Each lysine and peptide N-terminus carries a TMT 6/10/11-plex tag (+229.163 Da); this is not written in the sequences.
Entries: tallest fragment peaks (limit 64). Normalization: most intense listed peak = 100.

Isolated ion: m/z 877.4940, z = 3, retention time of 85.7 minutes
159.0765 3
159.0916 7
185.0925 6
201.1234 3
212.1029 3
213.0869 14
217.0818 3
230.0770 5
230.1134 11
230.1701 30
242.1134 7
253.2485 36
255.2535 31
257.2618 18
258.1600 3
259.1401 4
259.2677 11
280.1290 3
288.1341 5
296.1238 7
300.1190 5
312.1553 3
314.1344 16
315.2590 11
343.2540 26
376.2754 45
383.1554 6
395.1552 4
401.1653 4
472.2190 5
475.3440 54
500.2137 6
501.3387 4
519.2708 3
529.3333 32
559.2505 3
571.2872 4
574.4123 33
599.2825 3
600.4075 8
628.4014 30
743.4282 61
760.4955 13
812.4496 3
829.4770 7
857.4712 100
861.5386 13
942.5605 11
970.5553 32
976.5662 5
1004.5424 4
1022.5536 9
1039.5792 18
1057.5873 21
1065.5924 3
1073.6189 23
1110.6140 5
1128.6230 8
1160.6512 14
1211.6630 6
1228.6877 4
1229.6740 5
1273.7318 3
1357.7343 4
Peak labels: y1 = 376.28; y2 = 475.34; y3 = 574.41; y4 = 760.50; y5 = 861.54; y6 = 976.57; y7 = 1073.62; y8 = 1160.65; y9 = 1273.73; b1 = 343.25; b2 = 529.33; b3 = 628.40; b4 = 743.43; b5 = 857.47; b6 = 970.56; b7 = 1057.59; b8 = 1128.62; b9 = 1229.67; b10 = 1357.73; b7-H2O = 1039.58; b8-H2O = 1110.61; b9-H2O = 1211.66; a1 = 315.26; a2 = 501.34; a3 = 600.41; a5 = 829.48; a6 = 942.56; internal-SA = 159.08; internal-SP = 185.09; internal-IS = 201.12; internal-TQ-H2O = 212.10; internal-PD = 213.09; internal-DT = 217.08; internal-DN = 230.08; internal-TQ = 230.11; internal-TW = 288.13; internal-PDT-H2O = 296.12; internal-SPD = 300.12; internal-PDT = 314.13; internal-SPDT = 401.17; internal-PDTW = 500.21; internal-PDTWV = 599.28; Imm-W = 159.09; whole tag = 230.17
Ranked matches:
1) IWVDNISATQISPDTWVVK 0.99
Modified residues: only the fixed ones; Formula: C116[13C]8H194N26[15N]2O34; Theoretical neutral mass: 2629.4521 Da; Matched intensity: 82%; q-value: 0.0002; Taxon: Pisum sativum; Precursor neutral mass: 2629.460 Da; Order not shown by the fragments: none

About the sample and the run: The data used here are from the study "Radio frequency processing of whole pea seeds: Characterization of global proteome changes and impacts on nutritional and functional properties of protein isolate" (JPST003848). The sample material stems from Lathyrus oleraceus subsp. oleraceus. Experimental condition: material: seed protein isolate. Peptides were generated by digestion with trypsin. Instrument: Q Exactive.